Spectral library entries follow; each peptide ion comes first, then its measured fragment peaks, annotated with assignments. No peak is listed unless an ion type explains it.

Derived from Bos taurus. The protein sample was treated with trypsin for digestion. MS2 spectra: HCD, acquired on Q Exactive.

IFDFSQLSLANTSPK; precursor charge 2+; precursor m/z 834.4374
147.113[15.9] <y1>;233.165[57.0] <a2>;235.109[14.3] <int(FS)>;244.166[28.8] <y2>
261.160[22.9] <b2>;263.102[12.8] <int(FD)>;331.197[16.6] <y3>;376.186[63.6] <b3>
546.290[17.8] <y5>;610.284[10.0] <b5>;617.328[33.2] <y6>;730.405[23.1] <y7>
738.349[13.9] <b6>;817.444[100.0] <y8>;930.525[52.9] <y9>;1041.550[9.8] <y10-17>
1058.580[24.4] <y10>;1145.618[59.5] <y11>;1292.681[17.5] <y12>;1407.708[36.0] <y13>
Posterior probability: 99%

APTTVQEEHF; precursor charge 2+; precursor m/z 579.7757
141.102[63.7] <a2>;169.097[46.6] <b2>;171.113[18.1] <int(PT-28)>;173.128[29.5] <int(TV-28)>
199.108[25.0] <int(PT)>;201.123[17.0] <int(TV)>;270.144[16.5] <b3>;303.146[49.9] <y2>
353.181[15.1] <b4-18>;432.187[19.9] <y3>;452.250[12.9] <b5-18>;544.258[98.0] <y9^2>
561.227[24.0] <y4>;671.278[22.0] <y5-18>;672.261[31.0] <y5-17>;689.288[51.2] <y5>
788.358[67.0] <y6>;889.405[86.2] <y7>;990.456[100.0] <y8>
Posterior probability: 99%